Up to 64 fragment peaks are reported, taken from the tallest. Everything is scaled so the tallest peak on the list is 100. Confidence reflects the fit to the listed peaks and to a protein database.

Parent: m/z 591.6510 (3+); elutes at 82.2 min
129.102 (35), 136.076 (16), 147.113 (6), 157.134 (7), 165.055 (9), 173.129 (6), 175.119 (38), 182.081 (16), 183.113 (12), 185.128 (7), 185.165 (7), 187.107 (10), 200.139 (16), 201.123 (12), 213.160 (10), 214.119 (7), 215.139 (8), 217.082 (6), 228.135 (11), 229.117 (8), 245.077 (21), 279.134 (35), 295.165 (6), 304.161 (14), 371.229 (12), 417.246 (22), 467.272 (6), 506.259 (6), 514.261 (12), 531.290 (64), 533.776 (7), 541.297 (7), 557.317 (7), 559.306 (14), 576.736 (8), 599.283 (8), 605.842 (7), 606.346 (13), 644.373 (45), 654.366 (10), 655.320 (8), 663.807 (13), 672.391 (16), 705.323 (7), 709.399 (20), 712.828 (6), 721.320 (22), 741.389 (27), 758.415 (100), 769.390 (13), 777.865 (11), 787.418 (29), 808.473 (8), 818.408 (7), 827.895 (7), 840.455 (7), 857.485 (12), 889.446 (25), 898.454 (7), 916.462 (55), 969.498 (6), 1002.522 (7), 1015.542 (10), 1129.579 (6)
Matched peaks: 175.119 y1 +R | 304.161 y2 +E | 417.246 y3 +L | 531.290 y4 +N | 644.373 y5 +L | 758.415 y6 +N | 857.485 y7 +V | 371.229 b3 +KLE | 559.306 b5 +ST | 672.391 b6 +L | 787.418 b7 +D | 916.462 b8 +E | 1129.579 b10 +VN | 514.261 y4-NH3 | 741.389 y6-NH3 | 840.455 y7-NH3 | 969.498 y8-NH3 | 541.297 b5-H2O | 898.454 b8-H2O | 200.139 internal-NL-CO | 201.123 internal-LD-CO | 214.119 internal-VN | 215.139 internal-TL | 217.082 internal-ES | 228.135 internal-NL | 229.117 internal-LD | 245.077 internal-DE
Possible identities:
  KLESTLDEVNLNLER (confidence 99%)
Modifications: none | Calculated mass: 1771.9316 Da | Cleavages seen: 11 of 14 | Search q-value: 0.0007 | Protein match: Myosin motor domain-containing protein (NEMVEDRAFT_v1g60683, A7RUF8) | Protein's organism: Nematostella vectensis | Measured neutral mass: 1771.931 Da | Termini: one end was not made by the enzyme

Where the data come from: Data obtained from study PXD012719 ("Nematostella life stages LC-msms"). The sample was prepared from Nematostella vectensis. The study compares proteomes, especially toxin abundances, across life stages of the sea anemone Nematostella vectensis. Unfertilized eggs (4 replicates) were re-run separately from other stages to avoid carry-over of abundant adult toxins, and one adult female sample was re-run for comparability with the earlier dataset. Enzymatic digestion was performed using trypsin. Acquired on Q Exactive with HCD.